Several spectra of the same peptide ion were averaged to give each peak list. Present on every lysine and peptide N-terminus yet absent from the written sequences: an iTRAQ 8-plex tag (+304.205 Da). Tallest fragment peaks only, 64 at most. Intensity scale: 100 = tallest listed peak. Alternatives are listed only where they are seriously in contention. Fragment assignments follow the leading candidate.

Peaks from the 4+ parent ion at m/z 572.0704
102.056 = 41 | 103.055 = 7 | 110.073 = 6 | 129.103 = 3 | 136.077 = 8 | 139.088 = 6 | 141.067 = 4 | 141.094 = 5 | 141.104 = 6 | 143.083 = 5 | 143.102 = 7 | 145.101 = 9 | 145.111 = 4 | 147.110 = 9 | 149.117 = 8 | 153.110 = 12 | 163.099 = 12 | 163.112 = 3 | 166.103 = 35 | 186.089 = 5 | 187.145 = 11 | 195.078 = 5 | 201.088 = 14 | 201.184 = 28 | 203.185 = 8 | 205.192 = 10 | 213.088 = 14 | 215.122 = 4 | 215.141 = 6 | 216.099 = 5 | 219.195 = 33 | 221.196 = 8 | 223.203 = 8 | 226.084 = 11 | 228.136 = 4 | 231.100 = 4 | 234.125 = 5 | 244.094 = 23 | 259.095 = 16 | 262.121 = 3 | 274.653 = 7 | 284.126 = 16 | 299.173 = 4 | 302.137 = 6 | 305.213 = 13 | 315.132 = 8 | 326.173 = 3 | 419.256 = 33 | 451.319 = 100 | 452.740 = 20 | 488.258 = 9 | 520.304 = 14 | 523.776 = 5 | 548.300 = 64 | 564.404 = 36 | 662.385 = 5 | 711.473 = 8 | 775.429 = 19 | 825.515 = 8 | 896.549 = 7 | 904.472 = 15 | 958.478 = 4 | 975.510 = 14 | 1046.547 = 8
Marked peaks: 451.319: y(1) | 564.404: y(2) | 711.473: y(3) | 825.515: y(4) | 896.549: y(5) | 419.256: b(1) | 548.300: b(2) | 775.429: b(4) | 904.472: b(5) | 975.510: b(6) | 1046.547: b(7) | 958.478: b(6)-NH3 | 520.304: a(2) | 284.126: internal-AET-H2O | 299.173: internal-LAN | 302.137: internal-AET | 315.132: internal-NEA | 102.056: immonium E | 305.213: whole tag
Candidates: {"NELNEAAETLANFLK": "99%"}
Modified residues: only the fixed ones
Formula: C87[13C]14H165N25[15N]2O32
Calculated mass: 2284.2524 Da
Explained intensity: 50%
Cleavages seen: 11 of 14
From protein: Phosphoheptose isomerase (gmhA, P63224)
Residues: 8-22
Organism: Escherichia coli
Order not shown by the fragments: L3-N4, E8-L10

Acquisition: The sample comes from Escherichia coli. Fragmentation | HCD.